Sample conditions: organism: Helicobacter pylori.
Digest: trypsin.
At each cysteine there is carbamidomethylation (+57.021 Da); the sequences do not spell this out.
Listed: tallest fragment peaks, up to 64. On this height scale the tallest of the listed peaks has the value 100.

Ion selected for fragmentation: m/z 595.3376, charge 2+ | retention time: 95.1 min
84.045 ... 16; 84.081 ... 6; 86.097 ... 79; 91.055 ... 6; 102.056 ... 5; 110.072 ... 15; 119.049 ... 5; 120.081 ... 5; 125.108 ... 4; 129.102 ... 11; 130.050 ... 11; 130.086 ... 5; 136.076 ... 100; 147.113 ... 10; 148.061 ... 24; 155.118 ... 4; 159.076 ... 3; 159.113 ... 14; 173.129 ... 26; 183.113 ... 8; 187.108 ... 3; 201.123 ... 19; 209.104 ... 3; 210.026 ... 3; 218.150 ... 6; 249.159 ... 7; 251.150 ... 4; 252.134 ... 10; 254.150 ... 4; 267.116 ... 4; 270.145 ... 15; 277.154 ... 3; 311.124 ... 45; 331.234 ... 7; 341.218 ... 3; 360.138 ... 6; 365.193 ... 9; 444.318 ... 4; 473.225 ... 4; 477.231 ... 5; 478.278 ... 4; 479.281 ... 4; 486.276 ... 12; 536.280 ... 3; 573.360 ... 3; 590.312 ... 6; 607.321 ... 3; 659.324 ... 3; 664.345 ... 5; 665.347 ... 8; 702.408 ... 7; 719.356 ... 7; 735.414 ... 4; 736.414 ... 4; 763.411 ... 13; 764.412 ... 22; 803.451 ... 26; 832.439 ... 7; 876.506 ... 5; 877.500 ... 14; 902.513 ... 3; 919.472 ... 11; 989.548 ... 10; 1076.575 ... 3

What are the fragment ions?
147.11 y1 | 218.15 y2 | 331.23 y3 | 444.32 y4 | 573.36 y5 | 702.41 y6 | 803.45 y7 | 902.51 y8 | 989.55 y9 | 1076.58 y10 | 201.12 b2 | 129.10 y1-H2O | 130.09 y1-NH3 | 486.28 y9-H2O^2 | 183.11 b2-H2O | 270.15 b3-H2O | 173.13 a2 | 360.14 int TEE | 473.23 int TEEI | 84.05 E-H2O immonium | 84.08 K-NH3 immonium | 86.10 L/I immonium | 102.06 E immonium

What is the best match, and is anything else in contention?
{"LSSVTEEIIAK": 0.99}
Probably mixed in: ASISLELSNEK, 2+, precursor 595.82. Ions: 159.08 b2 | 477.23 y4 | 590.31 y5 | 719.36 y6 | 832.44 y7 | 919.47 y8